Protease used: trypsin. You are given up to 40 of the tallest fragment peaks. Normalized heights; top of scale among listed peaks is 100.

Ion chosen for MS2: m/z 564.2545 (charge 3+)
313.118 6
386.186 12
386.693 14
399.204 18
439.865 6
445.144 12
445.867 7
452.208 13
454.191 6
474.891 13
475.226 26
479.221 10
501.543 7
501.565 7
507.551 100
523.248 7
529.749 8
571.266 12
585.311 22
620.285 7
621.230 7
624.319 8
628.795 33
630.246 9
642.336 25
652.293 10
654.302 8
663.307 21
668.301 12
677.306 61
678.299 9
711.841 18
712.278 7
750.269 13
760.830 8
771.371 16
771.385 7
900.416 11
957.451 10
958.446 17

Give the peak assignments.
399.204 y3 +HSR; 585.311 y5 +SV; 642.336 y6 +G; 771.371 y7 +E; 386.186 y7^2+; 900.416 y8 +E; 957.451 y9 +G; 479.221 y9^2+; 529.749 y10^2+ +T; 628.795 y12^2+ +PT; 760.830 y14^2+ +PS[+79.9663]; 507.551 y14^3+; 624.319 y6-H2O; 571.266 y11-H2O^2+; 620.285 y12-NH3^2+; 663.307 y13-H3PO4^2+; 711.841 y14-H3PO4^2+; 621.230 int(PS[+79.9663]PTTG)

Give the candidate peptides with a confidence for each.
AVPS[+79.9663]PTTGEEGSVHSR
ID confidence: good, 95%